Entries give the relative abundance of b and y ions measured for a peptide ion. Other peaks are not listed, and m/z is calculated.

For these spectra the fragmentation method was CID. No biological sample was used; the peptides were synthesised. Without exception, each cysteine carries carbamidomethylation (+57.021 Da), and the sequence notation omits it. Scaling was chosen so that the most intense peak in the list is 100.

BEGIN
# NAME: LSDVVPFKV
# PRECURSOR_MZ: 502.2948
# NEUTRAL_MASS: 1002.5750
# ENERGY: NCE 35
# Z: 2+
mass/charge	RelativeIntensity	Annotation
201.1234	13	b2
246.1812	5	y2
316.1503	11	b3
344.7232	1	y6++
393.2496	3	y3
402.2367	5	y7++
415.2187	26	b4
443.7553	14	b8++
445.7527	13	y8++
490.3024	100	y4
514.2871	39	b5
589.3708	34	y5
611.3399	2	b6
688.4392	9	y6
758.4083	8	b7
803.4662	38	y7
886.5033	7	b8
890.4982	11	y8
END

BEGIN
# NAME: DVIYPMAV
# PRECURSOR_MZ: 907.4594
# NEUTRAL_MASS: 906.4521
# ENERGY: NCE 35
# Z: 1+
mass/charge	RelativeIntensity	Annotation
320.1638	1	y3
328.1867	3	b3
417.2166	100	y4
491.2500	6	b4
580.2800	47	y5
588.3028	3	b5
693.3640	13	y6
719.3433	12	b6
790.3804	86	b7
792.4324	1	y7
END

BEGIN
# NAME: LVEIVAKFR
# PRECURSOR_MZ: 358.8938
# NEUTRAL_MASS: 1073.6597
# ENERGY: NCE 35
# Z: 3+
mass/charge	RelativeIntensity	Annotation
175.1190	16	y1
213.1598	12	b2
261.1634	3	y4++
310.6976	3	y5++
322.1874	2	y2
342.2024	8	b3
367.2396	4	y6++
431.7609	100	y7++
450.2823	1	y3
455.2864	1	b4
481.2951	38	y8++
521.3195	2	y4
620.3879	2	y5
END

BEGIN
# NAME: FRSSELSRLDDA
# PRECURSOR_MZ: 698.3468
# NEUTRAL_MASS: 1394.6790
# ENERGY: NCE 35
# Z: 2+
mass/charge	RelativeIntensity	Annotation
304.1768	2	b2
482.2540	4	b8++
538.7960	2	b9++
546.7620	1	y10++
589.2940	1	y5
596.3094	67	b10++
607.2834	7	b5
624.8126	1	y11++
653.8229	100	b11++
676.3260	3	y6
720.3675	3	b6
789.4101	6	y7
807.3995	1	b7
918.4527	1	y8
1005.4847	2	y9
1092.5167	7	y10
END

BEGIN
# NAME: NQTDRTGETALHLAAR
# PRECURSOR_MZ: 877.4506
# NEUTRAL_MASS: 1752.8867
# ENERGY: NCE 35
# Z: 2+
mass/charge	RelativeIntensity	Annotation
317.1932	2	y3
430.2773	5	y4
537.7441	2	b10++
567.3362	9	y5
570.3120	1	y11++
594.2862	2	b11++
615.2845	5	b5
648.3625	100	y12++
662.8157	25	b12++
680.4202	7	y6
705.8760	7	y13++
716.3322	3	b6
719.3577	16	b13++
751.4573	6	y7
754.8762	18	b14++
756.3999	5	y14++
773.3536	3	b7
790.3948	9	b15++
820.4291	3	y15++
852.5050	28	y8
902.3962	16	b8
981.5476	3	y9
1003.4439	3	b9
1038.5691	18	y10
1074.4811	5	b10
1139.6167	22	y11
1187.5651	25	b11
1324.6240	5	b12
1437.7081	2	b13
1508.7452	1	b14
1579.7823	9	b15
END

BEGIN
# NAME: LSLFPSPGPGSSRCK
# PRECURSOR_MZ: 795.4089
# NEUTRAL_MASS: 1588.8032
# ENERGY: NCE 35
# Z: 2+
mass/charge	RelativeIntensity	Annotation
314.2074	4	b3
396.1951	3	y7++
424.7058	2	y8++
461.2758	5	b4
473.2322	22	y9++
516.7482	5	y10++
550.2766	4	y4
558.3286	1	b5
565.2746	48	y11++
637.3086	3	y5
638.8088	32	y12++
642.3408	1	b13++
645.3607	4	b6
694.3301	2	y6
695.3508	14	y13++
722.3561	2	b14++
738.8668	10	y14++
848.4043	5	y8
896.4876	2	b9
945.4571	43	y9
953.5091	2	b10
1032.4891	11	y10
1129.5419	100	y11
1276.6102	5	y12
1283.6743	2	b13
1443.7050	1	b14
END

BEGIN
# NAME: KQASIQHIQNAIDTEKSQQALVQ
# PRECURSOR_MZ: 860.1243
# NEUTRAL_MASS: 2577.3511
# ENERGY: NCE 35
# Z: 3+
mass/charge	RelativeIntensity	Annotation
246.1448	2	y2
453.7614	2	b8++
517.7907	3	b9++
528.3140	2	b5
558.3246	8	y5
574.8122	3	b10++
610.3307	11	b11++
623.8173	3	y11++
656.3726	5	b6
666.8727	23	b12++
686.3832	2	y6
724.3862	18	b13++
772.8994	21	y14++
773.4152	6	y7
774.9101	11	b14++
793.4315	3	b7
839.4314	9	b15++
901.5101	3	y8
903.4789	11	b16++
906.5156	3	b8
946.9949	5	b17++
962.0002	3	y17++
1011.0242	11	b18++
1030.5527	3	y9
1034.5741	3	b9
1075.0535	18	b19++
1110.5720	26	b20++
1131.6005	5	y10
1161.6061	2	y21++
1167.1140	98	b21++
1216.6482	100	b22++
1219.6542	2	b11
1225.6354	5	y22++
1246.6273	5	y11
END

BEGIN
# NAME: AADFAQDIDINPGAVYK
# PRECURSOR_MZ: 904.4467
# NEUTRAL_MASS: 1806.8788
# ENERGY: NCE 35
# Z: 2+
mass/charge	RelativeIntensity	Annotation
310.1761	16	y2
405.1768	3	b4
409.2445	13	y3
431.2451	1	y8++
476.2140	9	b5
480.2816	3	y4
537.3031	3	y5
604.2725	12	b6
634.3559	100	y6
666.8433	2	y12++
702.3619	5	y13++
719.2995	13	b7
748.3988	84	y7
775.8961	4	y14++
832.3835	37	b8
833.4096	18	y15++
861.4828	26	y8
868.9282	3	y16++
947.4105	19	b9
976.5098	62	y9
1060.4945	50	b10
1089.5939	18	y10
1174.5375	47	b11
1204.6208	28	y11
1271.5902	2	b12
1328.6117	3	b13
1332.6794	16	y12
1399.6488	13	b14
1403.7166	6	y13
1498.7173	22	b15
1550.7849	2	y14
1661.7805	5	b16
END

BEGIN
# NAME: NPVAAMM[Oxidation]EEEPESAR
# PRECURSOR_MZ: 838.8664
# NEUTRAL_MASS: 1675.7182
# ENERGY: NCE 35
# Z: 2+
mass/charge	RelativeIntensity	Annotation
311.1714	8	b3
333.1881	7	y3
382.2085	9	b4
453.2456	8	b5
462.2307	2	y4
473.7093	2	y8++
559.2834	100	y5
584.2861	8	b6
612.7472	1	y10++
648.2657	3	y11++
683.7843	6	y12++
688.3260	24	y6
731.3215	11	b7
733.3185	10	y13++
781.8449	27	y14++
817.3687	14	y7
860.3641	7	b8
946.4113	14	y8
989.4067	20	b9
1093.4467	25	y9
1118.4492	76	b10
1215.5021	1	b11
1224.4871	26	y10
1295.5242	30	y11
1344.5447	8	b12
1366.5614	29	y12
1431.5767	3	b13
1465.6298	2	y13
1502.6138	6	b14
END

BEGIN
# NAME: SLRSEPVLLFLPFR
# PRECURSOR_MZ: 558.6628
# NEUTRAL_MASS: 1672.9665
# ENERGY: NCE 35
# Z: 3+
mass/charge	RelativeIntensity	Annotation
201.1234	9	b2
322.1874	1	y2
340.2000	7	y5++
357.2245	3	b3
385.2138	8	b7++
396.7420	19	y6++
419.2401	75	y3
441.7558	24	b8++
444.2565	12	b4
453.2840	18	y7++
498.2979	96	b9++
502.8182	3	y8++
532.3242	45	y4
551.3446	8	y9++
571.8320	69	b10++
573.2991	19	b5
615.8659	7	y10++
628.3741	100	b11++
659.3819	17	y11++
676.9005	2	b12++
679.3926	81	y5
737.4324	61	y12++
769.4203	16	b7
792.4767	15	y6
793.9745	7	y13++
882.5043	20	b8
905.5607	3	y7
995.5884	7	b9
1142.6569	2	b10
END

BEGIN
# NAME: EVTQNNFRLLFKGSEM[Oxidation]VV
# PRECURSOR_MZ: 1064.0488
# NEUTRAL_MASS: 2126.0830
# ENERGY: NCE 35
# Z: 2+
mass/charge	RelativeIntensity	Annotation
637.2861	7	y6
647.8630	20	y11++
765.3811	40	y7
774.4201	13	b13++
817.9361	7	b14++
882.4574	27	b15++
899.4694	7	y15++
912.4495	40	y8
949.9933	27	y16++
955.9751	13	b16++
989.4799	20	b8
999.5275	13	y17++
1005.5093	33	b17++
1025.5336	13	y9
1102.5640	20	b9
1138.6177	7	y10
1215.6481	100	b10
1294.7188	7	y11
1362.7164	100	b11
1490.8114	100	b12
1547.8329	13	b13
END

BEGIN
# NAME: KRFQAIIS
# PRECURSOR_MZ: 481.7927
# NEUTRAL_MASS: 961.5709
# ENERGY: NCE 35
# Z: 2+
mass/charge	RelativeIntensity	Annotation
219.1339	13	y2
285.2033	3	b2
316.1874	2	b5++
372.7294	65	b6++
403.2551	1	y4
417.7452	1	y7++
429.2714	100	b7++
432.2718	2	b3
560.3303	6	b4
631.3674	9	b5
744.4515	57	b6
834.4832	2	y7
857.5356	2	b7
END

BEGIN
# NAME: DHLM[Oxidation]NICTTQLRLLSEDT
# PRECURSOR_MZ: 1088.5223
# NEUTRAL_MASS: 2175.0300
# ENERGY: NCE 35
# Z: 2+
mass/charge	RelativeIntensity	Annotation
366.1772	23	b3
451.1671	3	y4
513.2126	13	b4
564.2512	7	y5
627.2555	13	b5
677.3352	17	y6
718.8561	3	y12++
740.3396	37	b6
750.3583	13	b12++
775.3981	10	y13++
806.9003	13	b13++
832.4196	43	y14++
833.4363	53	y7
863.4424	100	b14++
900.3702	13	b7
906.9584	7	b15++
946.5204	30	y8
1001.4179	10	b8
1028.9932	10	b17++
1031.0088	47	y17++
1074.5790	13	y9
1102.4656	3	b9
1175.6266	17	y10
1230.5242	10	b10
1276.6743	20	y11
1343.6083	13	b11
1436.7050	47	y12
1499.7094	3	b12
1549.7891	10	y13
1663.8319	10	y14
1810.8673	7	y15
1812.9095	13	b15
END

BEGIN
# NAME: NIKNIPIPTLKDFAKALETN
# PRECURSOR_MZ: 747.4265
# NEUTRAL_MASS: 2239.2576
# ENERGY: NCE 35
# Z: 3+
mass/charge	RelativeIntensity	Annotation
228.1343	4	b2
234.1084	1	y2
338.1872	4	y6++
340.7081	13	b6++
356.2292	6	b3
363.1510	3	y3
373.7058	1	y7++
397.2502	8	b7++
445.7766	13	b8++
447.2400	6	y8++
470.2722	9	b4
476.2351	3	y4
496.3004	3	b9++
547.2722	6	y5
552.8424	5	b10++
568.8010	8	y10++
583.3562	36	b5
616.8899	27	b11++
674.4034	36	b12++
675.3672	17	y6
680.4090	34	b6
724.3932	100	y13++
780.9352	1	y14++
783.4561	1	b14++
793.4930	77	b7
829.4616	49	y15++
847.5036	18	b15++
883.0222	10	b16++
886.0037	18	y16++
890.5458	27	b8
893.4727	5	y8
939.5642	19	b17++
943.0251	32	y17++
991.5935	9	b9
1004.0855	45	b18++
1007.0726	91	y18++
1008.4996	14	y9
1054.6094	8	b19++
1063.6146	5	y19++
1104.6776	3	b10
1232.7725	26	b11
1249.6787	5	y11
1350.7263	3	y12
1447.7792	6	y13
END